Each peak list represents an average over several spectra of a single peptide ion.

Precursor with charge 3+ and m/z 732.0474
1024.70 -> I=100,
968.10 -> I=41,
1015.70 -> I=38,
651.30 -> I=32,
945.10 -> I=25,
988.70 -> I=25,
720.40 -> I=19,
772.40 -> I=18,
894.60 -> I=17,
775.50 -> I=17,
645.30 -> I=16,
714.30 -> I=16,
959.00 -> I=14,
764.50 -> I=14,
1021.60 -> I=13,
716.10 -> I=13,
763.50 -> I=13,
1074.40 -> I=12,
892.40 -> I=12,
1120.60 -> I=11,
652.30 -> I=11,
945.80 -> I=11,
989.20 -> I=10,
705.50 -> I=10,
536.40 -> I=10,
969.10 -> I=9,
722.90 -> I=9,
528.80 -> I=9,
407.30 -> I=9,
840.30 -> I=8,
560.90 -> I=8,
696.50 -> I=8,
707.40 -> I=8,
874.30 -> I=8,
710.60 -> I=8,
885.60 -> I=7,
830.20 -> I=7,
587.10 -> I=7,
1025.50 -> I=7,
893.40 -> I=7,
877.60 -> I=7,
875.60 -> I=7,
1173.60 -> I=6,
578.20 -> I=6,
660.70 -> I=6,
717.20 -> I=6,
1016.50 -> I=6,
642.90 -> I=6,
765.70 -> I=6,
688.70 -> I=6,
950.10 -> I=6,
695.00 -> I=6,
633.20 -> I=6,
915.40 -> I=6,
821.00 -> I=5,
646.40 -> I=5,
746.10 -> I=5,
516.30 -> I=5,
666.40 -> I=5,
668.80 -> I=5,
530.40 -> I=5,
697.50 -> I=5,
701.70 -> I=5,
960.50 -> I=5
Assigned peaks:
  407.30 y3+
  536.40 y4+
  651.30 y5+
  764.50 y6+
  892.40 y7+
  1021.60 y8+
  1120.60 y9+
  560.90 y9++
  775.50 y13++
  840.30 y14++
  945.10 y16++
  988.70 y17++
  516.30 b5+
  645.30 b6+
  1074.40 b10+
  1173.60 b11+
  772.40 b14++
  894.60 b16++
  968.10 b17++
  1024.70 b18++
  528.80 b10-H2O++
  763.50 b14-H2O++
  959.00 b17-H2O++
  1015.70 b18-H2O++
  716.10 b13++ or y12-H2O++
  646.40 b6+ M+1
  652.30 y5+ M+1
  893.40 y7+ M+1
First choice: AFSPIETQSIVEQLDEFLK - very high, 99%
Mods: none
Formula: C100H156N22O33
Bonds covered: 13 of 18
From protein: tRNA-aminoacylation cofactor arc1 (SPAC30C2.04, Q9P6K7)
Residues the ladder does not order: A1-F2, P4-I5, T7-I10

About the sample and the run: The sample was prepared from Schizosaccharomyces pombe. Ions fragmented via CID. Expect fragment mass errors of up to 0.5 m/z.